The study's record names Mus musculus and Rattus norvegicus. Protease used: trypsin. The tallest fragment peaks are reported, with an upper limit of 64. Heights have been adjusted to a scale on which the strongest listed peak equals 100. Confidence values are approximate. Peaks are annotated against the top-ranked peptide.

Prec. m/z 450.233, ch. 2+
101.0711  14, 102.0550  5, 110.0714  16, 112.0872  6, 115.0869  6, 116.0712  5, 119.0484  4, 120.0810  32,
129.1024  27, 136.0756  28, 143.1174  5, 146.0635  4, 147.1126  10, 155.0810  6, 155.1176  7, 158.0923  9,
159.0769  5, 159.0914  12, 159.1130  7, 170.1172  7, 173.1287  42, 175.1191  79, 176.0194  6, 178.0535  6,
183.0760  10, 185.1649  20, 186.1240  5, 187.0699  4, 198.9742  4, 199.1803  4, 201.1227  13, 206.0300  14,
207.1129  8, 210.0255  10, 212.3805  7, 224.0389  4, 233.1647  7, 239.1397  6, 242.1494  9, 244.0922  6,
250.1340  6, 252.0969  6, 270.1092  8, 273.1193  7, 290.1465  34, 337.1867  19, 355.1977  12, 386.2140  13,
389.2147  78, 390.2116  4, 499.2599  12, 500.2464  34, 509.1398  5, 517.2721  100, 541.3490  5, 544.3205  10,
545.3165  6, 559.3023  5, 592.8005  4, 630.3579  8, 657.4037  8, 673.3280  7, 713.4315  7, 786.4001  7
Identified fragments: y1 = 175.1191, y2 = 290.1465, y3 = 389.2147, y4 = 517.2721, y5 = 630.3579, b2 = 183.0760, b3 = 270.1092, y1-NH3 = 158.0923, y2-NH3 = 273.1193, y4-H2O = 499.2599, y4-NH3 = 500.2464, y4-H2O(2+) = 250.1340, b3-H2O = 252.0969, a2 = 155.0810, int(AS) = 159.0769, int(SL-CO) = 173.1287, int(SL) = 201.1227, int(LQ) = 242.1494, Q immonium = 101.0711, R-NH3 immonium = 112.0872
Sequences that fit:
1) [Gln->pyro-Glu]-QASLQVDR	secure
Modified residues: cyclisation to pyroglutamate on the N-terminus
Molecular formula: C37H62N12O14
Bond coverage: 6 of 7
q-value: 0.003